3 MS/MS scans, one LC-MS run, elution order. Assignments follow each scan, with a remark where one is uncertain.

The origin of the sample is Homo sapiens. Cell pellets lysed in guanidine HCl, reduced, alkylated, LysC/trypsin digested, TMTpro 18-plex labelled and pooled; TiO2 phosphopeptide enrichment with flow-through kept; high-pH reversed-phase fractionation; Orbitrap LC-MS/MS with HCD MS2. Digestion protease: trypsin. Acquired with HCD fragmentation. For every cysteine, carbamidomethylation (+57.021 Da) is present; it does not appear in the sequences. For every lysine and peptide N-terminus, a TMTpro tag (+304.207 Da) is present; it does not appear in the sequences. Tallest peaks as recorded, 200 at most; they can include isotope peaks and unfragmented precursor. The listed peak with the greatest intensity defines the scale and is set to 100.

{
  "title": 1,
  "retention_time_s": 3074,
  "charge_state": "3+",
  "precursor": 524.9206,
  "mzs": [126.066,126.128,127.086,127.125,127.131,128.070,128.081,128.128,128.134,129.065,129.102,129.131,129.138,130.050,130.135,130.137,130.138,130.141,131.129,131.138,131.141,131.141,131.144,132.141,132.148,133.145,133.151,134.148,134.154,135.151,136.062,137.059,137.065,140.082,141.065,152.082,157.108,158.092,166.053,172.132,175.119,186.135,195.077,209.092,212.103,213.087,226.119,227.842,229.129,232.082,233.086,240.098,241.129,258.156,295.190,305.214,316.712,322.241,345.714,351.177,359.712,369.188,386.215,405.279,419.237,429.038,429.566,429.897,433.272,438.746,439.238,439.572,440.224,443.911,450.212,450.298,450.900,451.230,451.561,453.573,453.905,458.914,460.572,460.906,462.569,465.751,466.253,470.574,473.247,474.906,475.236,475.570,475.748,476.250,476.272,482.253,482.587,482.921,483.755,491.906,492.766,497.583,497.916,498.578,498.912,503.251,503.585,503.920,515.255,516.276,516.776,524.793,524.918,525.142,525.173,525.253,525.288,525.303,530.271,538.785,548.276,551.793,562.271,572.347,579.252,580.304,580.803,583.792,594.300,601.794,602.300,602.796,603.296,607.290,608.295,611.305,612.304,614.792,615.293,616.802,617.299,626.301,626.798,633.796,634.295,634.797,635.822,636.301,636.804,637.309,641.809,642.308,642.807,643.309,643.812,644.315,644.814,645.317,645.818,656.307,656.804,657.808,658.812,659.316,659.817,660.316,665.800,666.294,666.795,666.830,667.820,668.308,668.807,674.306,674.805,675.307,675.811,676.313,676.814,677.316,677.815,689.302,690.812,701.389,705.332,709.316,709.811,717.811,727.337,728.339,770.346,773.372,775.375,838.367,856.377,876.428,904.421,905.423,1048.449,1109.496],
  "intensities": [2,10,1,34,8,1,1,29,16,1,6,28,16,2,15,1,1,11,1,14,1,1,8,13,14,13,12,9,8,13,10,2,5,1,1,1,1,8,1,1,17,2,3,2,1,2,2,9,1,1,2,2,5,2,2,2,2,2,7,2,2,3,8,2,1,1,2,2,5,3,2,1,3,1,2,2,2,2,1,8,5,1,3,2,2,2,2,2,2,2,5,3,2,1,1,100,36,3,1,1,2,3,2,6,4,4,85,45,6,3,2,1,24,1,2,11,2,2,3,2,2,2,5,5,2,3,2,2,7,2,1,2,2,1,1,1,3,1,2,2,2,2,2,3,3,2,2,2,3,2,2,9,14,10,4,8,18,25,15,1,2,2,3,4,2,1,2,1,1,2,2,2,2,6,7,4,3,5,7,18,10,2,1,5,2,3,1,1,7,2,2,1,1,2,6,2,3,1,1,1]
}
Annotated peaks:
* 503.585 = p-CH4SO+++
* 503.920 = p-CH4SO+++ 13C
* 127.125 = reporter ion
* 128.128 = reporter ion
* 129.131 = reporter ion
* 524.918 = p+++
* 175.119 = y1
* 128.134 = reporter ion
* 129.138 = reporter ion
* 130.135 = reporter ion
* 132.148 = reporter ion
* 131.138 = reporter ion
* 135.151 = reporter ion
* 132.141 = reporter ion
* 133.145 = reporter ion
* 133.151 = reporter ion
* 130.141 = reporter ion
* 525.253 = p+++ 13C
* 126.128 = reporter ion
* 134.148 = reporter ion
* 127.131 = reporter ion
* 131.144 = reporter ion
* 158.092 = y1-NH3
* 386.215 = y3-CH4SO
* 134.154 = reporter ion
* 515.255 = y4-CH4SO
* 572.347 = b2-NH3
* 433.272 = b1
* 701.389 = b3-NH3
* 562.271 = b6++
* 359.712 = b3++
* 626.301 = b7++
* 295.190 = b2++
* 305.214 = tag ion
* 258.156 = y2-CH4SO
* 450.212 = y3
* 617.299 = b7-H2O++
* 626.798 = b7++ 13C
* 579.252 = y4
* 405.279 = a1
* 130.137 = reporter ion
* 690.812 = b8-H2O++
* 157.108 = y1-H2O
* 131.141 = reporter ion
* 130.138 = reporter ion
* 131.141 = reporter ion
What it could be:
1. QREM(+15.99)EEQM(+15.99)R	highly likely
Protein: Splicing factor, proline- and glutamine-rich (SFPQ, P23246)
Location: 582-590

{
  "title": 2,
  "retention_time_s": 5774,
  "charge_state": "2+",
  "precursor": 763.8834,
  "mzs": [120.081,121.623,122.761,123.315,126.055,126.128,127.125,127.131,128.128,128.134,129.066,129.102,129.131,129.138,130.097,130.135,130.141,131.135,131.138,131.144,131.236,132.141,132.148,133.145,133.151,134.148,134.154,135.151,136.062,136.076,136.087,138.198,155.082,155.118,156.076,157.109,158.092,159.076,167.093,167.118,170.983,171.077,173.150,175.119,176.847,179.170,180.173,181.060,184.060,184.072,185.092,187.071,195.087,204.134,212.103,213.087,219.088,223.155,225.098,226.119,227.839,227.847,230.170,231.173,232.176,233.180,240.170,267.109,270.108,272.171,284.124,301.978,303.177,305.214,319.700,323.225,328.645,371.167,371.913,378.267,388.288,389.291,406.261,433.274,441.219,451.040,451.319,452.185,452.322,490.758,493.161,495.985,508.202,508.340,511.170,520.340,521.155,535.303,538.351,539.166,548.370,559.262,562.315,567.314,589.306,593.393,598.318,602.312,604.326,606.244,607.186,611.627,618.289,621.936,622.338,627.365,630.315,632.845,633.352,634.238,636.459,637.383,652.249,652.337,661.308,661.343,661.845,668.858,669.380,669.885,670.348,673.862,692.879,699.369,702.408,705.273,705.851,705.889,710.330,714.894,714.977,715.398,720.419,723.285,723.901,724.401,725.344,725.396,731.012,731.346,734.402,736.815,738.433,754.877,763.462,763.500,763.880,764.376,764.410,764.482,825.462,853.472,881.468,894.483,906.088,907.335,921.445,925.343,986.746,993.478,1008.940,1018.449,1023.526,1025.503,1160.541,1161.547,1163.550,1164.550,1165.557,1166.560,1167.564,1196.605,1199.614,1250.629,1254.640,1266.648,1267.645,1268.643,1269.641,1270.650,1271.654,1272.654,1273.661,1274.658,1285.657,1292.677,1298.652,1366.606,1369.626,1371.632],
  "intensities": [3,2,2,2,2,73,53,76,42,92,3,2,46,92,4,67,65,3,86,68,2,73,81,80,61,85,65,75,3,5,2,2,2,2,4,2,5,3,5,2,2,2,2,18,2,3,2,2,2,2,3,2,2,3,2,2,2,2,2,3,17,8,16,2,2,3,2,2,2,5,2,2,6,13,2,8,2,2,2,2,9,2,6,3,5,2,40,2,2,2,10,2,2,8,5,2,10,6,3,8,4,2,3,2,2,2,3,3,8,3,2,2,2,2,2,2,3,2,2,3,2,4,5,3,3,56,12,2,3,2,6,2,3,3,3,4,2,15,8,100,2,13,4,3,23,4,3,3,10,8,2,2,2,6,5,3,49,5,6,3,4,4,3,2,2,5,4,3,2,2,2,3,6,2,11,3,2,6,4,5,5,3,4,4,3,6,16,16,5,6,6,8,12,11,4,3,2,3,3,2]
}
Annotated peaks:
* 714.894 = p-H3PO4++
* 128.134 = reporter ion
* 129.138 = reporter ion
* 131.138 = reporter ion
* 134.148 = reporter ion
* 132.148 = reporter ion
* 133.145 = reporter ion
* 127.131 = reporter ion
* 135.151 = reporter ion
* 132.141 = reporter ion
* 126.128 = reporter ion
* 131.144 = reporter ion
* 130.135 = reporter ion
* 134.154 = reporter ion
* 130.141 = reporter ion
* 133.151 = reporter ion
* 127.125 = reporter ion
* 763.880 = p++
* 129.131 = reporter ion
* 128.128 = reporter ion
* 451.319 = y1
* 715.398 = p-H3PO4++ 13C
* 305.214 = tag ion
* 508.340 = y2
* 604.326 = b3-H3PO4
* 535.303 = b2
* 406.261 = b1
* 1023.526 = y7-H3PO4
* 754.877 = p-H2O++
* 764.376 = p++ 13C
* 720.419 = y4-H2O
* 825.462 = y5
* 637.383 = y3
* 921.445 = b6-H3PO4
* 131.135 = reporter ion
* 894.483 = y6-H3PO4
* 738.433 = y4
* 378.267 = a1
* 452.322 = y1 13C
What it could be:
1. TES(+79.97)STEGK	almost certain
Protein: Matrin-3 (MATR3, P43243)
Location: 618-625

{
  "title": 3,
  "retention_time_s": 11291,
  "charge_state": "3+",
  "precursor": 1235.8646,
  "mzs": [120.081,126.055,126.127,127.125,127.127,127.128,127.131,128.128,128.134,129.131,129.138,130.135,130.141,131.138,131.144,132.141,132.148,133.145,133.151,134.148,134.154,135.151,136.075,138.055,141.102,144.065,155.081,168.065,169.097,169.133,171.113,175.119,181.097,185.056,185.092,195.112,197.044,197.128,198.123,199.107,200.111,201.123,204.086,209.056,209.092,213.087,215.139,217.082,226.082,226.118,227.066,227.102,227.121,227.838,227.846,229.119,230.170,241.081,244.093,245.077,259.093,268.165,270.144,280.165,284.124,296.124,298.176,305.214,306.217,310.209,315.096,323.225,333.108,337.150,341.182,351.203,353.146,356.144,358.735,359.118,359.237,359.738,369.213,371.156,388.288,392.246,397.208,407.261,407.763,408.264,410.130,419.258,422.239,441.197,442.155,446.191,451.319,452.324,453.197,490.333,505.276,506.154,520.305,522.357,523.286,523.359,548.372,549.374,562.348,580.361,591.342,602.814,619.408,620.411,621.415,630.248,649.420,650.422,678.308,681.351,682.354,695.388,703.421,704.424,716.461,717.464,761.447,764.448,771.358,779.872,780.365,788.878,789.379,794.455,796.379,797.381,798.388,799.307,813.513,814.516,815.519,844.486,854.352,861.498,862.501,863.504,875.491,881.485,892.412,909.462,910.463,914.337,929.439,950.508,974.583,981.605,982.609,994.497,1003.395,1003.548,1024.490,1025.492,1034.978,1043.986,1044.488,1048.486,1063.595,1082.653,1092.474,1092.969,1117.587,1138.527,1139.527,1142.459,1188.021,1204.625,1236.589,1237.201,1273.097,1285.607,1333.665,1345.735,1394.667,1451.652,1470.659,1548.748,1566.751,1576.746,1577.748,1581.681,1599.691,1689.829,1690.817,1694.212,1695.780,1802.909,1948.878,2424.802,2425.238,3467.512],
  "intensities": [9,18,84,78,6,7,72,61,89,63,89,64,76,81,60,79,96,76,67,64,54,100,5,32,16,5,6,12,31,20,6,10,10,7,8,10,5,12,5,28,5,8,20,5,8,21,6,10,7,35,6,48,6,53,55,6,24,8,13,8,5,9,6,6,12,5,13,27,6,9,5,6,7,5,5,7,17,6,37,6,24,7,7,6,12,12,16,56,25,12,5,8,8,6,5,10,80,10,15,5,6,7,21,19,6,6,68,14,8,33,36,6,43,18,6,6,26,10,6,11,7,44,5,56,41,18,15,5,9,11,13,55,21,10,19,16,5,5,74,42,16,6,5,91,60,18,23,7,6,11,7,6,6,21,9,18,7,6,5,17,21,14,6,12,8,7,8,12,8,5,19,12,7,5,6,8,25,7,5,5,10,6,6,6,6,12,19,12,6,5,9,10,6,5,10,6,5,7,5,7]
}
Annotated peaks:
* 135.151 = reporter ion
* 132.148 = reporter ion
* 861.498 = y5
* 129.138 = reporter ion
* 128.134 = reporter ion
* 126.127 = reporter ion
* 131.138 = reporter ion
* 451.319 = y1
* 132.141 = reporter ion
* 127.125 = reporter ion
* 133.145 = reporter ion
* 130.141 = reporter ion
* 127.131 = reporter ion
* 548.372 = y2
* 133.151 = reporter ion
* 130.135 = reporter ion
* 134.148 = reporter ion
* 129.131 = reporter ion
* 128.128 = reporter ion
* 862.501 = y5 13C
* 131.144 = reporter ion
* 134.154 = reporter ion
* 305.214 = tag ion
* 649.420 = y3
* 1024.490 = b6
* 796.379 = b4
* 863.504 = y5 13C2
* 797.381 = b4 13C
* 1025.492 = b6 13C
* 549.374 = y2 13C
* 1138.527 = b7
* 681.351 = b3
* 909.462 = b5
* 650.422 = y3 13C
* 452.324 = y1 13C
* 120.081 = imm F
* 974.583 = y6
* 419.258 = b1
* 910.463 = b5 13C
* 682.354 = b3 13C
* 127.128 = reporter ion
* 1139.527 = b7 13C
* 127.127 = reporter ion
* 306.217 = tag ion 13C
* 1285.607 = b8
* 764.448 = y4
* 798.388 = b4 13C2
What it could be:
1. NFDDLDNFSDENM(+15.99)EDCPEGS(+79.97)IPDTPK	about even
2. NFDDLDNFS(+79.97)DENM(+15.99)EDCPEGSIPDTPK	less likely
Positional isomers that this scan does not fully resolve.
Protein: Sal-like protein 1 (SALL1, Q9NSC2)
Location: 817-842